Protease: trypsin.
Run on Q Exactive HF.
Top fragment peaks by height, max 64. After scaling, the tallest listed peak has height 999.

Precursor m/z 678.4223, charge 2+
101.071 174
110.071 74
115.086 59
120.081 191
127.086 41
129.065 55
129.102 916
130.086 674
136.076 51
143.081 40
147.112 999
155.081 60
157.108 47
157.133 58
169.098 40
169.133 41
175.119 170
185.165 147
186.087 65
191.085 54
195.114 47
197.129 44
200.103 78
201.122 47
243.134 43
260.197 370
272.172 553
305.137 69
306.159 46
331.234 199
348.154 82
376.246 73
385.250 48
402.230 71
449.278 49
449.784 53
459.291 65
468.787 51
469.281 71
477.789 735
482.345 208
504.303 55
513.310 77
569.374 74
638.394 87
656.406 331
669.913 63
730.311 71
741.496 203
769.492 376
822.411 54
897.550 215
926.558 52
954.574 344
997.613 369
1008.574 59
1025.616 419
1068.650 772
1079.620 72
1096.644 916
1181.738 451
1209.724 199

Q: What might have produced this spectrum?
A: RVLLSSLQGAAIK (very high, 99%)

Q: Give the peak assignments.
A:
immonium Q	101.071
int(AA-CO)	115.086
int(GA)	129.065
y1-H2O	129.102
y1-NH3	130.086
int(AA)	143.081
y1	147.112
int(QG)	186.087
int(GAA)	200.103
int(LS)	201.122
y2	260.197
y3	331.234
b7-H2O^2	376.246
b7^2	385.250
b8^2	449.278
b8^2 13C	449.784
y5	459.291
b9-H2O^2	468.787
b9-NH3^2	469.281
b9^2	477.789
b4	482.345
b10-H2O^2	504.303
b10^2	513.310
b5	569.374
b6-H2O	638.394
b6	656.406
parent-NH3^2	669.913
a7	741.496
b7	769.492
b8	897.550
b9	954.574
a10	997.613
b10-NH3	1008.574
b10	1025.616
a11	1068.650
b11-NH3	1079.620
b11	1096.644
y12-H2O	1181.738
b12	1209.724

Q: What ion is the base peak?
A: m/z 147.112 is identified as y1, representing the last residue (K), charge 1+.

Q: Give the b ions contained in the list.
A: b4, b5, b6, b7, b8, b9, b10, b11 and b12.